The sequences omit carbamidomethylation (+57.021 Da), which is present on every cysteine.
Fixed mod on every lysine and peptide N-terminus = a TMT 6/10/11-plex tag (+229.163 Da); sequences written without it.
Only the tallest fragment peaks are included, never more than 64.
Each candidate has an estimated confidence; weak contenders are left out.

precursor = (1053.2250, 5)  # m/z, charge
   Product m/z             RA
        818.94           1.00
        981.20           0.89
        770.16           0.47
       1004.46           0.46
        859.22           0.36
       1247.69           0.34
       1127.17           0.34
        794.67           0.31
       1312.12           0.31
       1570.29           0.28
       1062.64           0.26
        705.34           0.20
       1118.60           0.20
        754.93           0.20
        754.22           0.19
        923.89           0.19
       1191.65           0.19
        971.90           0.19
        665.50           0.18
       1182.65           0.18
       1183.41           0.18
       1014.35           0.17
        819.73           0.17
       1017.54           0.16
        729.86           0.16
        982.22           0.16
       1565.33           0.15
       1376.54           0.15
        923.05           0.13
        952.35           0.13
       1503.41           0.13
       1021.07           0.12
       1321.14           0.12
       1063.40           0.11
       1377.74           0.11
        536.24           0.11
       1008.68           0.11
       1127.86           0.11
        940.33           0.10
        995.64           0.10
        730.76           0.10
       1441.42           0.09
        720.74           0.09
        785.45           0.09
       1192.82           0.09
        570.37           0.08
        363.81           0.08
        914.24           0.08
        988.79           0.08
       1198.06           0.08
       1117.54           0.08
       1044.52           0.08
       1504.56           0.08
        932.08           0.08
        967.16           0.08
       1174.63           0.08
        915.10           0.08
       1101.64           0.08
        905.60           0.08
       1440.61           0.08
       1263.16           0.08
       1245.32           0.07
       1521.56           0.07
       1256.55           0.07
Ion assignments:
- 363.81: y(4)^2
- 536.24: y(7)^2
- 570.37: y(3)
- 705.34: b(9)-98^2
- 729.86: y(10)^2
- 754.22: b(9)^2
- 770.16: b(10)-98^2
- 794.67: y(11)^2
- 818.94: b(10)^2
- 859.22: y(12)^2
- 923.89: y(20)^3 or y(13)^2
- 932.08: b(12)^2
- 940.33: b(13)-98^2
- 967.16: y(21)^3
- 981.20: y(14)^2
- 1062.64: y(15)^2
- 1118.60: b(15)^2
- 1127.17: y(16)^2
- 1191.65: y(17)^2
- 1247.69: b(17)^2
- 1263.16: b(18)-98^2
- 1312.12: b(18)^2
- 1521.56: b(22)-98^2
- 1570.29: b(22)^2
First choice: S[Phospho]AAGS[Phospho]EKEEEPEDEEEEEEEEEYDEEEEEEDDDRPPK
How sure: near certain, 99%
PTMs: phosphorylation on S1 and phosphorylation on S5; Precursor error: -0.5 ppm; Protein: Transcription elongation factor SPT5 (SUPT5H, O00267); Location: 32-68; Protein's organism: Homo sapiens; Observed mass: 5261.089 Da; Order taken from the database: S1-E9, P11-E12, D13-E15, D24-E25, P35-K37

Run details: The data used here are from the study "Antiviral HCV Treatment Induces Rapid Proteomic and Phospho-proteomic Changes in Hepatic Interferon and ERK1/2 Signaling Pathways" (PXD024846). The sample was obtained from Homo sapiens. Conditions of this sample: material: liver biopsy; clinical group: chronic hepatitis C virus infection; treatment: before and after direct-acting antiviral therapy mixed in TMT plex. What were the spectra measured on? Orbitrap Fusion. Expect fragment mass errors of up to 0.5 m/z.